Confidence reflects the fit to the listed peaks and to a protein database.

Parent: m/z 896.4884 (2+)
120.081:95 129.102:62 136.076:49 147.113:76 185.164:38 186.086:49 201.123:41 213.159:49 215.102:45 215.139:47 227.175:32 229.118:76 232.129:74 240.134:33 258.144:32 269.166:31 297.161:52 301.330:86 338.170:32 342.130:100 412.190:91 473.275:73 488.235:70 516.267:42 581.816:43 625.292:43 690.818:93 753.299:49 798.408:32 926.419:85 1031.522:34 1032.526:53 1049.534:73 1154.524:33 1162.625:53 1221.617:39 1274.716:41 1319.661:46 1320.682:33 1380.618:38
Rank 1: VLFNNNLSFIVVEANV
P(correct): 90%
Elemental formula: C83H130N20O24
Share of listed intensity explained: 25%
Bonds covered: 4 of 15
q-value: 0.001
Observed mass: 1790.962 Da
Order not shown by the fragments: V1-L2, F3-F9, V11-A14, N15-V16
Peak identities:
120.081 → imm(F)
232.129 → y2
1049.534 → b9
1032.526 → b9-NH3
1162.625 → b10
213.159 → b2
215.102 → y2-NH3
185.164 → a2
1031.522 → b9-H2O
798.408 → b7-NH3

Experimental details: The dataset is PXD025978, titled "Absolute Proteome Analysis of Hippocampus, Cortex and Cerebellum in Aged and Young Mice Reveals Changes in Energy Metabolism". The material is from Mus musculus. Sample details: strain: C57BL/10J; extract: SDS lysate, MED FASP LysC and trypsin digest. Digestion enzyme: trypsin. Instrument: Q Exactive HF, HCD.